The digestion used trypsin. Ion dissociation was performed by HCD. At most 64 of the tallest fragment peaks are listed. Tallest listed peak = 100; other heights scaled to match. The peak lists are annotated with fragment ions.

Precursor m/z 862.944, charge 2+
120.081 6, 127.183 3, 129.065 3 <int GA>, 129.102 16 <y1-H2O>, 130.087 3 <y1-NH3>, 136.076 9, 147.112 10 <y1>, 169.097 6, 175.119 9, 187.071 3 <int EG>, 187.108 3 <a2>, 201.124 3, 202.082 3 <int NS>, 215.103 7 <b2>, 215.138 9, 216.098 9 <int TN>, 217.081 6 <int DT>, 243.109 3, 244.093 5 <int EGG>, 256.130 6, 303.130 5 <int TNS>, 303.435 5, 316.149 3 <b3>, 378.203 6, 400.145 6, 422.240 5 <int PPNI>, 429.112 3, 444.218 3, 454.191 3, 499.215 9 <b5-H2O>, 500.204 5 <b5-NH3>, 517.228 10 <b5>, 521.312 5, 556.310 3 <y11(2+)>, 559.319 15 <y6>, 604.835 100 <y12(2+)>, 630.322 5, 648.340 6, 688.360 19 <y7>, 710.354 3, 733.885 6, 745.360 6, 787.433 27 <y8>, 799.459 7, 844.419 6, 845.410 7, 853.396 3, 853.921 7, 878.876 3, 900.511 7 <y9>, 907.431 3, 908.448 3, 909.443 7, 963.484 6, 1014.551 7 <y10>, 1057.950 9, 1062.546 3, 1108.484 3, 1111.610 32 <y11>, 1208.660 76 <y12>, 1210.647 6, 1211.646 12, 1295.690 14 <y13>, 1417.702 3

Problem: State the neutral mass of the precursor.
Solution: Using (m/z − 1.00728) × 2, the mass is 1723.873 Da.

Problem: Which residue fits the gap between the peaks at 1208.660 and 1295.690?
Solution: The step is 87.030; serine (S) has residue mass 87.032 and matches it.

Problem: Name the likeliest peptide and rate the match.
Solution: VDTNSPPNIVEGGAQVK
Certainty: 0.99